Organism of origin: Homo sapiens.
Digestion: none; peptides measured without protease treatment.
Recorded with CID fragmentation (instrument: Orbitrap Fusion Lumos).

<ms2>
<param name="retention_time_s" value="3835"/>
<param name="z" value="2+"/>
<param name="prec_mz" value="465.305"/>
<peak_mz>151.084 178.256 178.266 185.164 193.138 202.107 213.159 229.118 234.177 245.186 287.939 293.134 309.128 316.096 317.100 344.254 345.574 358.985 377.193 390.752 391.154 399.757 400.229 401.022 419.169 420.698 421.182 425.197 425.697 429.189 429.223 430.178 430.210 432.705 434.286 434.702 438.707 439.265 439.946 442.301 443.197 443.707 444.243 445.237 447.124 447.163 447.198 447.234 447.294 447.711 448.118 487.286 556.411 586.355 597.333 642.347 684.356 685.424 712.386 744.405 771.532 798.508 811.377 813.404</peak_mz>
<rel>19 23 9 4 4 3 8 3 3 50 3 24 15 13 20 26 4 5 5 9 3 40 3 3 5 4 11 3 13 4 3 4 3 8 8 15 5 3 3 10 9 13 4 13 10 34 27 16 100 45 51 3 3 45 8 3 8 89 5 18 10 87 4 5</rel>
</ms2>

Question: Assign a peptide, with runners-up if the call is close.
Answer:
1. GTSKVLVLL - 98%

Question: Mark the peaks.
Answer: 245.186 -> y2 | 344.254 -> y3 | 556.411 -> y5 | 771.532 -> y7 | 586.355 -> b6 | 685.424 -> b7 | 798.508 -> b8 | 399.757 -> b8²⁺ | 390.752 -> b8-H2O²⁺

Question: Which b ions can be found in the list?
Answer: b6, b7 and b8.

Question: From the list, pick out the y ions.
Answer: y2, y3, y5 and y7.

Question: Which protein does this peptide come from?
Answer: GMP synthase [glutamine-hydrolyzing] (GMPS, P49915), residues 235 to 243.

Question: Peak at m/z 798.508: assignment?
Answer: m/z 798.508 is assigned as b8, that is, the first 8 residues (GTSKVLVL), charge 1+.